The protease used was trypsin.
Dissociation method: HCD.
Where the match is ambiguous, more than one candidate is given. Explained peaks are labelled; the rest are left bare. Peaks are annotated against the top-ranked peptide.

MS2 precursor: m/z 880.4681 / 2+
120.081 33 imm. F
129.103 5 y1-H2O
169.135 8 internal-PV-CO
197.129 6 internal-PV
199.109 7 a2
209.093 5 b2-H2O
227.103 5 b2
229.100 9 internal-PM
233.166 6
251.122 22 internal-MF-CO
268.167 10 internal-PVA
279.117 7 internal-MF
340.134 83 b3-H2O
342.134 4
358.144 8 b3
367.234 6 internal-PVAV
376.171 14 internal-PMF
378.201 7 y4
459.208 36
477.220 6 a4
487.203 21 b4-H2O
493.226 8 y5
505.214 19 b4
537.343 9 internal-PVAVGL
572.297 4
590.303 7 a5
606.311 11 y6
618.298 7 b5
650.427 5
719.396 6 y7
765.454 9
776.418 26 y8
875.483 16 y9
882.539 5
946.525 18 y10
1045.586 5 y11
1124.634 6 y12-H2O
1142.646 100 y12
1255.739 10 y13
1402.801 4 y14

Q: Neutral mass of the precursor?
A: 1758.922 Da; that is (m/z − 1.00728) times 2.

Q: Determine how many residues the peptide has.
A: Residues: 17.

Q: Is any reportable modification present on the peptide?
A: No, there is none to report.

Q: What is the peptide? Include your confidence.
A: EPMFIPVAVGLLDSSGK (confident)

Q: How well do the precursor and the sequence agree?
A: The error is -0.5 ppm, given a calculated m/z of 880.4686.

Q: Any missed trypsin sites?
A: No missed sites.

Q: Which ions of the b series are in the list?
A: b2, b3, b4 and b5.